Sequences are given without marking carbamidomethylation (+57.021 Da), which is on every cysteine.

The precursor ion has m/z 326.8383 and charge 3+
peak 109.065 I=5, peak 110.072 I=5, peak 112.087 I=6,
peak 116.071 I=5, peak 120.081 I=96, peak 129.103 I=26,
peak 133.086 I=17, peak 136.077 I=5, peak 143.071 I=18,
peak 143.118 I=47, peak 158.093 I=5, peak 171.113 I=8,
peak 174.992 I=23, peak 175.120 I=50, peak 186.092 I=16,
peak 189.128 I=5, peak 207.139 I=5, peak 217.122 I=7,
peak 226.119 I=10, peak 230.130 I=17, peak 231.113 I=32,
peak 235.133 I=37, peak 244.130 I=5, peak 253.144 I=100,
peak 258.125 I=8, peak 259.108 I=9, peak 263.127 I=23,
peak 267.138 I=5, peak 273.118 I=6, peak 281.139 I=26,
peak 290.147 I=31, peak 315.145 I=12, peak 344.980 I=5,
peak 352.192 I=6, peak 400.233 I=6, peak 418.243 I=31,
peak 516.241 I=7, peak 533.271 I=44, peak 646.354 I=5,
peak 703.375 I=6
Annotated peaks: 175.120 is y1 | 290.147 is y2 | 418.243 is y3 | 533.271 is y4 | 267.138 is y4 2+ | 646.354 is y5 | 703.375 is y6 | 352.192 is y6 2+ | 158.093 is y1-NH3 | 273.118 is y2-NH3 | 400.233 is y3-H2O | 516.241 is y4-NH3 | 258.125 is b2-H2O | 259.108 is b2-NH3 | 315.145 is b3-H2O | 143.118 is int GL-CO | 171.113 is int GL | 244.130 is int DK | 112.087 is immonium R-NH3 | 120.081 is immonium F
Best hit: QFGLDKDR
Match probability: 99%
PTMs: none
Formula: C42H67N13O14
Precursor error: +0.0 ppm
Matched intensity: 50%
Cleavages seen: 6 of 7
Precursor neutral mass: 977.493 Da
Order not shown by the fragments: Q1-F2

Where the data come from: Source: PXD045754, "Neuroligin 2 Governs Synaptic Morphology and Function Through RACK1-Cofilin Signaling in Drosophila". The sample originates from Drosophila melanogaster. Sample conditions: extract: affinity pull-down. The digest was prepared with trypsin. The fragmentation method was HCD, and the measurements were made on Q Exactive.